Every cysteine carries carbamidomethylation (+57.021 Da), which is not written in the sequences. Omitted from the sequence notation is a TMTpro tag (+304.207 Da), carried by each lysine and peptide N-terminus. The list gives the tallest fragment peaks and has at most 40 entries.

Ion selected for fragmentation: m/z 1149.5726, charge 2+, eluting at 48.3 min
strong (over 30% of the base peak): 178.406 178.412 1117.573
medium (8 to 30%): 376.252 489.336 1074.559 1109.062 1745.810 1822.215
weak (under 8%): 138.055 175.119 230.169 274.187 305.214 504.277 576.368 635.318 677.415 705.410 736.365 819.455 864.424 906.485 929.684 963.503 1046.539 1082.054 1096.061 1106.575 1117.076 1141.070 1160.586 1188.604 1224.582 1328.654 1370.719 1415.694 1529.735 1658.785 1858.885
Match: ALSENSGM[Oxidation]NPIQTMTEVR
Match probability: 0.99
Chemical formula: C88[13C]7H161N25[15N]2O34S2
Matched intensity: 58%
Bond coverage: 15 of 17
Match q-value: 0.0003
Source protein: T-complex protein 1 subunit epsilon (CCT5, P48643)
Protein positions: 461-478
Protein's organism: Homo sapiens
Cleavage: one end was not made by the enzyme
Order not shown by the fragments: P10-I11, T15-E16
Peak annotations:
mz,ion
175.119,y1
274.187,y2
504.277,y4
635.318,y5
736.365,y6
864.424,y7
1074.559,y9
1188.604,y10
376.252,b1
489.336,b2
576.368,b3
705.410,b4
819.455,b5
906.485,b6
963.503,b7
1224.582,b9
1328.654,y12-CH4SO
1415.694,y13-CH4SO
1529.735,y14-CH4SO
1658.785,y15-CH4SO
1745.810,y16-CH4SO
1858.885,y17-CH4SO
1046.539,b8-CH4SO
1160.586,b9-CH4SO
1370.719,b11-CH4SO
677.415,a4
1117.573,precursor-CH4SO 2+
305.214,cleaved tag

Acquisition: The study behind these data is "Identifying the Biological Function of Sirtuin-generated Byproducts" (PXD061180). Organism(s): Homo sapiens. Experimental condition: strain: HCT116; material: cell lysate; extract: soluble fraction after 48-58 °C heat gradient; multiplexed treatments: water control, O-acetyl-ADP-ribose, ADP-ribose, nicotinamide, NAD, AMP (1 mM each). Digest: trypsin. Peptides were fragmented with HCD and the spectra were recorded on Orbitrap Fusion Lumos.